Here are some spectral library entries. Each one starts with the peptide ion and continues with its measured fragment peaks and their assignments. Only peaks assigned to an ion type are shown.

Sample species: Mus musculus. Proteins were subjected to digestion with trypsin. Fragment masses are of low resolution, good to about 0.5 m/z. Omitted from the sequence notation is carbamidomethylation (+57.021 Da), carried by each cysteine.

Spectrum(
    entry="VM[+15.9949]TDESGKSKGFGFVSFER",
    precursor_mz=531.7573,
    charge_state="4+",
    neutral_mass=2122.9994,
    mz=np.array([175.1, 247.1, 304.2, 451.3, 514.3, 538.3, 539.3, 637.4, 723.5, 831.7, 841.4, 1045.5]),
    I=np.array([93, 18, 11, 26, 89, 100, 31, 31, 10, 11, 17, 13]),
    assignment=["y1", "b2", "y2", "y3", "y9-18^2", "y4", "y4 iso1", "y5", "y13^2", "y15^2", "y7", "y9"]
)
Certainty: 0.99

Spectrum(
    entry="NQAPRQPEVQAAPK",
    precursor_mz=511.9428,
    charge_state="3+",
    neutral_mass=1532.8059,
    mz=np.array([129.2, 147.1, 226.1, 243.1, 244.2, 314.2, 315.3, 386.4, 420.5, 484.2, 611.1, 613.5, 646.6, 1020.6]),
    I=np.array([44, 38, 74, 32, 94, 18, 30, 22, 14, 24, 100, 14, 55, 20]),
    assignment=["y1-18", "y1", "y2-18 or b2-17", "b2", "y2", "b3", "y3", "y4", "y8^2", "y9^2", "y11^2", "y6", "y12^2", "b9"]
)
Certainty: 0.99

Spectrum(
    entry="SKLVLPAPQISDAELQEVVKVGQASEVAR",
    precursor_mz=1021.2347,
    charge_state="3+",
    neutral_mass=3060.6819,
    mz=np.array([175.1, 198.2, 216.2, 246.1, 311.2, 329.2, 345.2, 355.2, 409.3, 428.3, 429.3, 513.4, 541.4, 542.2, 561.3, 632.4, 709.5, 817.4, 818.4, 916.6, 917.5, 1008.2, 1044.6, 1045.6, 1064.8, 1143.7, 1144.7, 1177.4, 1212.9, 1242.7, 1243.8, 1261.4, 1317.9, 1371.7, 1372.7, 1499.9, 1500.9, 1613.0, 1614.0, 1742.0, 1742.9, 1813.0, 1814.0]),
    I=np.array([14, 13, 33, 11, 38, 40, 13, 10, 10, 46, 9, 23, 56, 13, 11, 10, 15, 100, 25, 68, 31, 18, 76, 29, 17, 42, 32, 93, 20, 30, 18, 72, 15, 23, 17, 25, 13, 12, 12, 9, 9, 12, 10]),
    assignment=["y1", "b2-18", "b2", "y2", "b3-18", "b3", "y3", "b7^2", "y8^2", "b4", "b4 iso1", "a5", "b5", "b5 iso1", "y5", "y6", "b7", "y8", "y8 iso1", "y9", "y9 iso1", "y19^2", "y10", "y10 iso1", "y20^2 or b20-18^2", "y11", "y11 iso1", "y22^2", "y23^2", "y12", "y12 iso1", "y24^2", "y25^2", "y13", "y13 iso1", "y14", "y14 iso1", "y15", "y15 iso1", "y16", "y16 iso1", "y17", "y17 iso1"]
)
Certainty: 0.99